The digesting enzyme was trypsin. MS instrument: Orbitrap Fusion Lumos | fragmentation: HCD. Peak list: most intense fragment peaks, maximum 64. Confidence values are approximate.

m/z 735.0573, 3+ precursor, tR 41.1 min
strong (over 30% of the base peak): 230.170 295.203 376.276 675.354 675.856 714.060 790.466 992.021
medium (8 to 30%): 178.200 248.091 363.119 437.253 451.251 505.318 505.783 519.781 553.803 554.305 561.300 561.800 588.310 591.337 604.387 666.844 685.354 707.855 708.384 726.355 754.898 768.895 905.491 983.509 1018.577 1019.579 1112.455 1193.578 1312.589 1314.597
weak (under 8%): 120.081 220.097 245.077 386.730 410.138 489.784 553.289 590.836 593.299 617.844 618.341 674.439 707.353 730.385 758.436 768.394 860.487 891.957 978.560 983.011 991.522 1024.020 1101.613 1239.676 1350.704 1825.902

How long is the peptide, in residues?
Its length is 13 residues.

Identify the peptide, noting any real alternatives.
RK[TMT6plex]EEEHM[Oxidation]IDWVEK[TMT6plex]
Est. probability: 99%

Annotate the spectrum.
{"y1": 376.276, "y2": 505.318, "y3": 604.387, "y4": 790.466, "y5": 905.491, "y6": 1018.577, "b4^2+": 386.730, "b5^2+": 451.251, "b6^2+": 519.781, "b7^2+": 593.299, "b9^2+": 707.353, "y7-64": 1101.613, "intact tag": 230.170, "b9^2+ isotope": 707.855, "y6 isotope": 1019.579}